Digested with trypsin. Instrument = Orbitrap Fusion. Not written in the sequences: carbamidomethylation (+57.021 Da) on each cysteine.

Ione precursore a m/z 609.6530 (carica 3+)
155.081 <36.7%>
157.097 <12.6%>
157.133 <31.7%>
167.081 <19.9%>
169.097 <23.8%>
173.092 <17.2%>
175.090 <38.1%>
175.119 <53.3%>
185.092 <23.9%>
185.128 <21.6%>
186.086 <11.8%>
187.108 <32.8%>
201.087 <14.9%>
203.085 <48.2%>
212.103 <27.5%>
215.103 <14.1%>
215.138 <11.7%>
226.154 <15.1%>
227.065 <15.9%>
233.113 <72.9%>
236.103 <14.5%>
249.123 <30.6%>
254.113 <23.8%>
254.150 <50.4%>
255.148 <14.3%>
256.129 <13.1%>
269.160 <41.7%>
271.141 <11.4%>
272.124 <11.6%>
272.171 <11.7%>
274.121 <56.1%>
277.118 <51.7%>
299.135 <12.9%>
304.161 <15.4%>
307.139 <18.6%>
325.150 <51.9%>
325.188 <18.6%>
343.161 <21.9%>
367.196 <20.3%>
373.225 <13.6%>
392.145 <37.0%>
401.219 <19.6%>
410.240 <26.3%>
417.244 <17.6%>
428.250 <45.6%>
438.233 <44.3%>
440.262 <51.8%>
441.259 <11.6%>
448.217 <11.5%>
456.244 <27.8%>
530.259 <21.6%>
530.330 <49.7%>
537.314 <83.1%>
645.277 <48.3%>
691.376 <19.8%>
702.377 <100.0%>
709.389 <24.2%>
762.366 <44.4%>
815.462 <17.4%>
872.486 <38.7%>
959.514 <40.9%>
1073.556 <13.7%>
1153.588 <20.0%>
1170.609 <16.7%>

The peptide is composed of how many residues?
Residue count: 18.

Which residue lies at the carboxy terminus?
It is arginine (R).

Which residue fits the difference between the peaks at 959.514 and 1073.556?
The interval measures 114.042 and matches asparagine (N), residue mass 114.043.

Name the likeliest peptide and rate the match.
MAALGVNPNSGLGDLLER 99%

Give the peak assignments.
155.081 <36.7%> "?"
157.097 <12.6%> "?"
157.133 <31.7%> "?"
167.081 <19.9%> "?"
169.097 <23.8%> "?"
173.092 <17.2%> "?"
175.090 <38.1%> "a2"
175.119 <53.3%> "y1"
185.092 <23.9%> "?"
185.128 <21.6%> "?"
186.086 <11.8%> "?"
187.108 <32.8%> "?"
201.087 <14.9%> "?"
203.085 <48.2%> "b2"
212.103 <27.5%> "?"
215.103 <14.1%> "?"
215.138 <11.7%> "?"
226.154 <15.1%> "?"
227.065 <15.9%> "?"
233.113 <72.9%> "?"
236.103 <14.5%> "?"
249.123 <30.6%> "?"
254.113 <23.8%> "?"
254.150 <50.4%> "?"
255.148 <14.3%> "?"
256.129 <13.1%> "?"
269.160 <41.7%> "?"
271.141 <11.4%> "int. GVN"
272.124 <11.6%> "?"
272.171 <11.7%> "?"
274.121 <56.1%> "b3"
277.118 <51.7%> "?"
299.135 <12.9%> "int. PNS"
304.161 <15.4%> "y2"
307.139 <18.6%> "?"
325.150 <51.9%> "?"
325.188 <18.6%> "?"
343.161 <21.9%> "int. GLGD"
367.196 <20.3%> "?"
373.225 <13.6%> "?"
392.145 <37.0%> "?"
401.219 <19.6%> "?"
410.240 <26.3%> "?"
417.244 <17.6%> "y3"
428.250 <45.6%> "?"
438.233 <44.3%> "?"
440.262 <51.8%> "?"
441.259 <11.6%> "?"
448.217 <11.5%> "?"
456.244 <27.8%> "?"
530.259 <21.6%> "?"
530.330 <49.7%> "y4"
537.314 <83.1%> "?"
645.277 <48.3%> "?"
691.376 <19.8%> "?"
702.377 <100.0%> "y6"
709.389 <24.2%> "?"
762.366 <44.4%> "?"
815.462 <17.4%> "y7"
872.486 <38.7%> "y8"
959.514 <40.9%> "y9"
1073.556 <13.7%> "y10"
1153.588 <20.0%> "y11-NH3"
1170.609 <16.7%> "y11"

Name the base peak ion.
The identity of the m/z 702.377 peak is y6: the last 6 residues (GDLLER), charge 1+.